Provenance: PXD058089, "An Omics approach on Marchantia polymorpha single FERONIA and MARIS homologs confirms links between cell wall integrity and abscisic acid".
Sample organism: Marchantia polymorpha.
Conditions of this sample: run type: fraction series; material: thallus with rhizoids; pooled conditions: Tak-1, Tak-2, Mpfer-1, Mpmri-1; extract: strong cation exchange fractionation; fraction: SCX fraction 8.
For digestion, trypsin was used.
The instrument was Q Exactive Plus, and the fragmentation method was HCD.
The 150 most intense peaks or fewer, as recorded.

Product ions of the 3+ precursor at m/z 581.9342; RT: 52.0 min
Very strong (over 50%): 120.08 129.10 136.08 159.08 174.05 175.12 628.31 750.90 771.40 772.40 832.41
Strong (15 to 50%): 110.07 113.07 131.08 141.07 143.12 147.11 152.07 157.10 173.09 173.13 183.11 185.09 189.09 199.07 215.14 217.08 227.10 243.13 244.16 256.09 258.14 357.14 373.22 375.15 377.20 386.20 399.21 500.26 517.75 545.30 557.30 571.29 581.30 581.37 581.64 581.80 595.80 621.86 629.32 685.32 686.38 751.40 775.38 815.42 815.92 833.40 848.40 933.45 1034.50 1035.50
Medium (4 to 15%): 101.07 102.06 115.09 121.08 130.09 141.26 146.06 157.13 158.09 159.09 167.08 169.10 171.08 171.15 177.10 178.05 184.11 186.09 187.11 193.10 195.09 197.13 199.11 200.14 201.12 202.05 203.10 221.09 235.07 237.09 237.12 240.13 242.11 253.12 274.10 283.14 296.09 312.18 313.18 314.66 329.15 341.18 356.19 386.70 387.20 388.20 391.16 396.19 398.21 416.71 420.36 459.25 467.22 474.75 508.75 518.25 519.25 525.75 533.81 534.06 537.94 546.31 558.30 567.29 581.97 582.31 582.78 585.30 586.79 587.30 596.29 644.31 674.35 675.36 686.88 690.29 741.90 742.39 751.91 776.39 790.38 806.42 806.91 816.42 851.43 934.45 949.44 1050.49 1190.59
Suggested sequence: no peptide assigned
Neutral mass: 1742.781 Da